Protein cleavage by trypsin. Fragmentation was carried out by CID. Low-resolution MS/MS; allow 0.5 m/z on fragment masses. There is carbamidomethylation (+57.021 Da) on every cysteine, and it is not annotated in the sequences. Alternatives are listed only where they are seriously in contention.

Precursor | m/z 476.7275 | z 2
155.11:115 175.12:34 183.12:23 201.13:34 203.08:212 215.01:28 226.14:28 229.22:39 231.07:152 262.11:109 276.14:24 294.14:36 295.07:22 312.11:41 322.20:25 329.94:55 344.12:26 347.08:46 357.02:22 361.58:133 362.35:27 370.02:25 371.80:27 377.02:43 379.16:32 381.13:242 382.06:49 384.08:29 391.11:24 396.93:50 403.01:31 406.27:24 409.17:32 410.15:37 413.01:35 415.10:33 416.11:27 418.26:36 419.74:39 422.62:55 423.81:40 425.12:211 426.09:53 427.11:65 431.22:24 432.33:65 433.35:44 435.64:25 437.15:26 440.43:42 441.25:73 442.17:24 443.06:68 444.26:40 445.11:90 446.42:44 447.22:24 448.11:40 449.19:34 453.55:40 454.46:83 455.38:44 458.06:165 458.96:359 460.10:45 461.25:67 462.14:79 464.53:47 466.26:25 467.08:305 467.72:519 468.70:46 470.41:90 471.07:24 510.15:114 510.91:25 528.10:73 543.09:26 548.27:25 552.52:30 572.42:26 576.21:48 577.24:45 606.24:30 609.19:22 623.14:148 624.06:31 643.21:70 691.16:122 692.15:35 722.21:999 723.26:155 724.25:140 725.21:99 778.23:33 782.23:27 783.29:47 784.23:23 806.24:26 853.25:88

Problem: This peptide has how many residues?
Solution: The peptide is 8 residues long.

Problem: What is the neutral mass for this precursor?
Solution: 951.440 Da, from (m/z − 1.00728) × 2.

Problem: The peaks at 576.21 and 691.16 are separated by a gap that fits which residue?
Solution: Observed 114.95, residue mass 115.03, matched to aspartate (D).

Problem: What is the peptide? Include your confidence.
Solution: VMVM[Oxidation]VDDK, 0.98

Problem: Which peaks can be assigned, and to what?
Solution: 262.11 y2 | 377.02 y3 | 623.14 y5 | 722.21 y6 | 361.58 y6++ | 853.25 y7 | 231.07 b2 | 576.21 b5 | 691.16 b6 | 806.24 b7 | 458.06 y4-H2O | 203.08 a2 | 467.72 precursor-H2O++ | 624.06 y5 M+1 | 692.15 b6 M+1 | 723.26 y6 M+1

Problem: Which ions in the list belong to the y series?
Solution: y2, y3, y5, y6 and y7.

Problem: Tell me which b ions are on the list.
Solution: b2, b5, b6 and b7.